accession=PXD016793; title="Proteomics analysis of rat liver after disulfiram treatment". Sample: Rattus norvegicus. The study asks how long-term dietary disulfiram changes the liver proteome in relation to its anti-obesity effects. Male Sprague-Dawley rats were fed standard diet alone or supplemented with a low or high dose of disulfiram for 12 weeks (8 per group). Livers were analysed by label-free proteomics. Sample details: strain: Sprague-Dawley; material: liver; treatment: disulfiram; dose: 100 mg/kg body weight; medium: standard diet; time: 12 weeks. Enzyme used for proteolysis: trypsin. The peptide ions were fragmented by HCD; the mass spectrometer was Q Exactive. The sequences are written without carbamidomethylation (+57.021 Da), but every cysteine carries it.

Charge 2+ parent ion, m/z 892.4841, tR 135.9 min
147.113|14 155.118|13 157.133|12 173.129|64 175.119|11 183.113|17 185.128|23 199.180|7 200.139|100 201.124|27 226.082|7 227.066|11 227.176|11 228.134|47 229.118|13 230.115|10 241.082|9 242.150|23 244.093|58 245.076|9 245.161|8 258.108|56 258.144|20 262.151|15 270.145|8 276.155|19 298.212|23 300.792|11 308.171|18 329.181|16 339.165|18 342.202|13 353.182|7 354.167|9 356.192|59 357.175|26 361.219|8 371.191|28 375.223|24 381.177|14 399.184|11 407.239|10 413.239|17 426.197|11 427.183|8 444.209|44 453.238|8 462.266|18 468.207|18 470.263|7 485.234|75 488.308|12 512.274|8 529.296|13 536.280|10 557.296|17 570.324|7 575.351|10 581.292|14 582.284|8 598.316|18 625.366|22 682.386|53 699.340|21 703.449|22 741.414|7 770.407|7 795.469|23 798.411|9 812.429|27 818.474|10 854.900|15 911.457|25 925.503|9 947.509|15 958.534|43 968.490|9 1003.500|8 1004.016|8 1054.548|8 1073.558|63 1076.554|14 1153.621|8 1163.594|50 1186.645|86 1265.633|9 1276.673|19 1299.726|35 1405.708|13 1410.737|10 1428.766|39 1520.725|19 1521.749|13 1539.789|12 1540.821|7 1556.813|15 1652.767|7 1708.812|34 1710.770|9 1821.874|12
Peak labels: y1 147.113; int IL-CO 199.180; a2 200.139; int IL 227.176; b2 228.134; int LD 229.118; int QE-CO 230.115; int LQ 242.150; int QE 258.108; y2-H2O 258.144; y2 276.155; int IGH 308.171; b3-NH3 339.165; int ILD 342.202; int LQE-H2O 353.182; b3 356.192; int LQE 371.191; y3 375.223; int GHIV 407.239; b4-NH3 468.207; b4 485.234; y4 488.308; a5 570.324; b5-NH3 581.292; b5 598.316; y5 625.366; y6 682.386; y13-NH3 2+ 770.407; y7 795.469; y8 958.534; y9 1073.558; y10 1186.645; y11 1299.726; y12 1428.766; y13-NH3 1539.789
Matches: {"NLQEILDYIGHIVEK": 0.99}
Modifications: none; Error: +1.1 ppm; Intensity explained: 50%; Bond coverage: 13 of 14; Neutral mass: 1782.954 Da; Residues whose order the peaks leave open: N1-L2
Another precursor seems to contribute: SLQDIIAILGMDELSEEDKLTVSR/3 at m/z 892.47, with y1 175.119; b2 201.124; y2 262.151; b3 329.181; y3 361.219; b4 444.209; y4 462.266; b5 557.296; y5 575.351; y6 703.449; b7 741.414; y7 818.474; y8 947.509; y9 1076.554; y10 1163.594; y11 1276.673; y12 1405.708; y15 1708.812